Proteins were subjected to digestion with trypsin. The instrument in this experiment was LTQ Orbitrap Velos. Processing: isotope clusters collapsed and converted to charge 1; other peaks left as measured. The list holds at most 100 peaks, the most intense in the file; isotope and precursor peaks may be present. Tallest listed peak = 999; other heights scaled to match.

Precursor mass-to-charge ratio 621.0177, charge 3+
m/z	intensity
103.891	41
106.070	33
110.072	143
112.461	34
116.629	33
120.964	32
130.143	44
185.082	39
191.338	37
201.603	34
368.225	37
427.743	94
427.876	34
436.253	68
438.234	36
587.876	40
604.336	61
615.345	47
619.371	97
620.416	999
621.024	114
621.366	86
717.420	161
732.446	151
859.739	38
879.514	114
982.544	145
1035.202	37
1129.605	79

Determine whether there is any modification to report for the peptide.
Yes (a TMT 6/10/11-plex tag on the N-terminus, propionamide on C2 and a TMT 6/10/11-plex tag on K11).

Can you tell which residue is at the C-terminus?
K = lysine.

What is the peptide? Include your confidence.
* (tmt)-SC(pam)LLHQFIENK(tmt): almost certain

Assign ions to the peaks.
717.420 b4
732.446 y4
982.544 b6
110.072 H immonium
879.514 y5
621.024 parent 3+
619.371 y3
427.743 b5 2+
1129.605 b7
604.336 b3
615.345 parent-NH3 3+
130.143 tag reporter

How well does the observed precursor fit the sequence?
Expected m/z 621.0184; deviation -1.1 ppm.

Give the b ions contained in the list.
b3, b4, b5, b6 and b7.

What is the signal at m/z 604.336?
Ion b3 is the peak at m/z 604.336: the first 3 residues (SCL), charge 1+.

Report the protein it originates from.
Ras-related protein Rab-4B (Rab4b, Q91ZR1), residues 22 to 32.